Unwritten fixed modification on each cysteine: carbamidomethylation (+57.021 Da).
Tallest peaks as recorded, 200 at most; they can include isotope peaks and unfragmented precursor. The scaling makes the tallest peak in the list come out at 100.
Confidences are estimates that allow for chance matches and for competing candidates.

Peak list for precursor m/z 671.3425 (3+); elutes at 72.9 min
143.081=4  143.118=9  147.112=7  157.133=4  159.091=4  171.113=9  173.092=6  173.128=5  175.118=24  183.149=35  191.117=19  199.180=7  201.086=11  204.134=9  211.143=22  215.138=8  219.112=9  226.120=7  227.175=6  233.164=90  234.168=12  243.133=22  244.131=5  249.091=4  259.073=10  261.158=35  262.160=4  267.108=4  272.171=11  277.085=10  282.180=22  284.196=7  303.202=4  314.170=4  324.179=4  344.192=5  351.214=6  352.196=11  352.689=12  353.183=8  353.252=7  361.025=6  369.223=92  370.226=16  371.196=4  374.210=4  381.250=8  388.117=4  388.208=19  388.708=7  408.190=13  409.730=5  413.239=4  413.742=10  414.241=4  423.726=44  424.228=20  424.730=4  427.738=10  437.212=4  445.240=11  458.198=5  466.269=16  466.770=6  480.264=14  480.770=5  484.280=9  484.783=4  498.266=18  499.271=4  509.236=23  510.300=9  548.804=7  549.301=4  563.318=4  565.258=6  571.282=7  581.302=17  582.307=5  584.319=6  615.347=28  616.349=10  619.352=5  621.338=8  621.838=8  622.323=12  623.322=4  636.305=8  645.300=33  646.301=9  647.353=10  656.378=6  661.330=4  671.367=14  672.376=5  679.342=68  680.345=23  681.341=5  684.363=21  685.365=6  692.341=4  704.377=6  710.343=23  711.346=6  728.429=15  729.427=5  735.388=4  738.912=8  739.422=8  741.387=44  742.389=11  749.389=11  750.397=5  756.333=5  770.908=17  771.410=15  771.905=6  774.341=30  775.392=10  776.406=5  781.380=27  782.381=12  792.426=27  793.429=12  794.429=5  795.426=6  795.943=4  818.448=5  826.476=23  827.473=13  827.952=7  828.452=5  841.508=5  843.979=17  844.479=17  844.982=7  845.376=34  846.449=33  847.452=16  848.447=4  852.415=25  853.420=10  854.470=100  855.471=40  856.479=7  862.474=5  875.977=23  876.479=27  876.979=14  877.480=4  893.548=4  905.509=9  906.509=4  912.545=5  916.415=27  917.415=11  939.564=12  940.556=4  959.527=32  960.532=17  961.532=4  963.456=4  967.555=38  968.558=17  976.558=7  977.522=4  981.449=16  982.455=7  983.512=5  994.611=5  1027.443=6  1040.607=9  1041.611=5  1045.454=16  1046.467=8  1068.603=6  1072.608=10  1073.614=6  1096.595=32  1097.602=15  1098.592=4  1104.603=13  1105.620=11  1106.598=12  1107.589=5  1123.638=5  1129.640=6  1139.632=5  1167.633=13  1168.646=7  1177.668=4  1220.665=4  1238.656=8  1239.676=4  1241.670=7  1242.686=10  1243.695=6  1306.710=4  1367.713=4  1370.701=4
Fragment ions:
175.118 → y1
272.171 → y2
369.223 → y3
498.266 → y4
645.300 → y5
774.341 → y6
845.376 → y7
916.415 → y8
1045.454 → y9
458.198 → b4
571.282 → b5
684.363 → b6
741.387 → b7
371.196 → b7 2+
854.470 → b8
427.738 → b8 2+
967.555 → b9
484.280 → b9 2+
1096.595 → b10
548.804 → b10 2+
1167.633 → b11
584.319 → b11 2+
1367.713 → b13
351.214 → y3-H2O
352.196 → y3-NH3
581.302 → y5-CH4SO
710.343 → y6-CH4SO
756.333 → y6-H2O
781.380 → y7-CH4SO
852.415 → y8-CH4SO
1027.443 → y9-H2O
1220.665 → b12-H2O
826.476 → a8
939.564 → a9
1068.603 → a10
1139.632 → a11
284.196 → internal-IIG
314.170 → internal-LEA
413.239 → internal-GLLE
370.226 → y3 13C
484.783 → b9 2+ 13C
499.271 → y4 13C
549.301 → b10 2+ 13C
582.307 → y5-CH4SO 13C
646.301 → y5 13C
685.365 → b6 13C
711.346 → y6-CH4SO 13C
742.389 → b7 13C
782.381 → y7-CH4SO 13C
827.473 → a8 13C
853.420 → y8-CH4SO 13C
855.471 → b8 13C
856.479 → b8 13C2
917.415 → y8 13C
968.558 → b9 13C
1046.467 → y9 13C
1097.602 → b10 13C
1168.646 → b11 13C
Candidate: DADRIIGLLEAAEM[Oxidation]EPPR (prob. 0.99)
Modified residues: oxidation on M14
Elemental formula: C85H142N24O30S
Calculated monoisotopic mass: 2011.0044 Da
Explained intensity: 39%
Cleavages seen: 14 of 17

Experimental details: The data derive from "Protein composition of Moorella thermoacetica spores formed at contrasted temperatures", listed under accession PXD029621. Source species: Moorella thermoacetica ATCC 39073. The sample: strain: ATCC 39073; material: spores; treatment: sporulation at 55 °C; medium: meat liver agar; extract: total spore protein extract. Peptides were produced with trypsin as the protease. Spectra were recorded on Exactive Plus using HCD fragmentation.